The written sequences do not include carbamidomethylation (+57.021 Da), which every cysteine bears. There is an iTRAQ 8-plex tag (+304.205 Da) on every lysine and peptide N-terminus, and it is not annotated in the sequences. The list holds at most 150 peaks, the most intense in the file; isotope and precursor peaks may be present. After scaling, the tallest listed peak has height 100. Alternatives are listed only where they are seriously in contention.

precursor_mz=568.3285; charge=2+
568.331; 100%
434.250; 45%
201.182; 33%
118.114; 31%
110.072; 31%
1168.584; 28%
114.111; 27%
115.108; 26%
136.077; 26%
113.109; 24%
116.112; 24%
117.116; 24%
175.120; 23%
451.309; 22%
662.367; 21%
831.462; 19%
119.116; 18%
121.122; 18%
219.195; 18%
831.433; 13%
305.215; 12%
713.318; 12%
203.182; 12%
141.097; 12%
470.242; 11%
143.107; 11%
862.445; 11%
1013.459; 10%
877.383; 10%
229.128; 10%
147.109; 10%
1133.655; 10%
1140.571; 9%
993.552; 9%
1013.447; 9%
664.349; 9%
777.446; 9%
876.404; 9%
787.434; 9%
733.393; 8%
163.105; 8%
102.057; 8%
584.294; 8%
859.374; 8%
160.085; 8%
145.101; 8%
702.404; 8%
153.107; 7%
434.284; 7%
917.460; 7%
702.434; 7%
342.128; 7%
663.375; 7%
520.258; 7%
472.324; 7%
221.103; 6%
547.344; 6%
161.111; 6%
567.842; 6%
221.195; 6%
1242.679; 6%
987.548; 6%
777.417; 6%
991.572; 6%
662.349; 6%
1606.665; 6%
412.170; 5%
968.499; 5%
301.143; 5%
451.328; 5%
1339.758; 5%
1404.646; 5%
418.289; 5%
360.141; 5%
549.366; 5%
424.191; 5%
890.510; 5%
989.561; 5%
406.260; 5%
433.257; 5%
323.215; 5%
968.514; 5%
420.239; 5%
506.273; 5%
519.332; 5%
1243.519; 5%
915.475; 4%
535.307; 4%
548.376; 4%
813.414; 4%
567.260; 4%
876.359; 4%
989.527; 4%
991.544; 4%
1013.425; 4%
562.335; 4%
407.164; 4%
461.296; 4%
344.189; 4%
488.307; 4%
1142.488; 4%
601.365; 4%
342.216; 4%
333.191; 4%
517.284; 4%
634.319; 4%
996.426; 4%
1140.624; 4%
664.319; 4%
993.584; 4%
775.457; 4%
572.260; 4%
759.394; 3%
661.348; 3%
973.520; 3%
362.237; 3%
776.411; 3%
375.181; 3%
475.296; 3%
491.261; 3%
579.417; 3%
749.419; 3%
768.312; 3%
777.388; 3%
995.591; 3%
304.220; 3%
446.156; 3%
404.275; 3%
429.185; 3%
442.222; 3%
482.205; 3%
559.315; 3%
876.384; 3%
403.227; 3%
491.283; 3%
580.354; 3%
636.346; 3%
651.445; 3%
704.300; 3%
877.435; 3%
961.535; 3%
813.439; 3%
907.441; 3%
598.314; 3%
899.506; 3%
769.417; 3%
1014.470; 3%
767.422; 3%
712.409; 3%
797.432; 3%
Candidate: ETELIAR (near certain)
Formula: C42[13C]7H86N13[15N]O16
Calculated mass: 1134.6551 Da
Intensity explained: 35%
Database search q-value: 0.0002
Fragment assignments: y(1) 175.12 | y(4) 472.32 | y(5) 601.37 | y(6) 702.40 | b(1) 434.25 | b(2) 535.31 | b(3) 664.35 | b(4) 777.42 | b(5) 890.51 | b(6) 961.54 | y(2)-17 229.13 | y(3)-17 342.22 | b(2)-18 517.28 | a(1) 406.26 | a(3) 636.35 | prec^2 568.33 | tag ion 305.22 | tag reporter 113.11 | tag reporter 114.11 | tag reporter 115.11 | tag reporter 116.11 | tag reporter 117.12 | tag reporter 118.11 | tag reporter 119.12 | tag reporter 121.12
Likely co-fragmented peptide: ELDAEYTEHYENHTGR/4 at m/z 567.76, with y(4) 470.24 | b(3) 662.37 | b(5) 862.45 | y(8) 1013.45 | y(9) 1142.49

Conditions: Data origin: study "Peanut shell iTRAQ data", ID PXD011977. In terms of species, the sample is from Arachis hypogaea. The sample: run type: fraction series; material: shell; extract: high-pH reversed-phase peptide fraction; itraq channels: mixed treatment conditions. The peptides come from proteins digested with trypsin. Spectrometer: TripleTOF 5600.